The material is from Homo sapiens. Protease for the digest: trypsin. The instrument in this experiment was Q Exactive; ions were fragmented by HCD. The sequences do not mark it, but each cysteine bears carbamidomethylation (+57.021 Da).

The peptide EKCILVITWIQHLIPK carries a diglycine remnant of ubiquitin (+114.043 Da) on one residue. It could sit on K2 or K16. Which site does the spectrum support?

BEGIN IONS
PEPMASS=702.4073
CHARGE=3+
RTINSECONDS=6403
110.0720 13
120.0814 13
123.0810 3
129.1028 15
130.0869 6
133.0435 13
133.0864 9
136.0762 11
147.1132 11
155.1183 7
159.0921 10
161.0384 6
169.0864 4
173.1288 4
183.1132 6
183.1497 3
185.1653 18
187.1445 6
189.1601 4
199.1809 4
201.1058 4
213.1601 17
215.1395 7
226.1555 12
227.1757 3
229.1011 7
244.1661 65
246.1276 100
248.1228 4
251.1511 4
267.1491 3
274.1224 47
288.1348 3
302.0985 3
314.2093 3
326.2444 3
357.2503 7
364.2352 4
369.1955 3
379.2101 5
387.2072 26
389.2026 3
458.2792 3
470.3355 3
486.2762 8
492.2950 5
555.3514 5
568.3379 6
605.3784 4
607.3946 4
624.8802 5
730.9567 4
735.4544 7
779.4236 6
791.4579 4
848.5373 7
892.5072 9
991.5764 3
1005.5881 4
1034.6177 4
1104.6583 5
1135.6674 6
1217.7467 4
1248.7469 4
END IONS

Site: K2. Peptide: EK(gg)CILVITWIQHLIPK. y1 at 147.1132, y2 at 244.1661 and y6 at 735.4544 will fit K2 but will not fit K16.

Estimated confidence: secure
Peaks accounted for: [(110.07, "imm(H)"), (129.10, "y1-H2O"), (130.09, "y1-NH3"), (133.04, "imm(C(cam))"), (147.11, "y1"), (159.09, "imm(W)"), (226.16, "y2-H2O"), (244.17, "y2"), (314.21, "int(VIT)"), (326.24, "int(ILV)"), (357.25, "y3"), (364.24, "int(HLI)"), (379.21, "int(IQH)"), (387.21, "int(CIL)"), (470.34, "y4"), (486.28, "int(CILV)"), (492.30, "int(IQHL)"), (568.34, "y9^2+"), (607.39, "y5"), (624.88, "y10^2+"), (730.96, "y12^2+"), (735.45, "y6"), (848.54, "y7"), (1034.62, "y8"), (1135.67, "y9"), (1248.75, "y10")]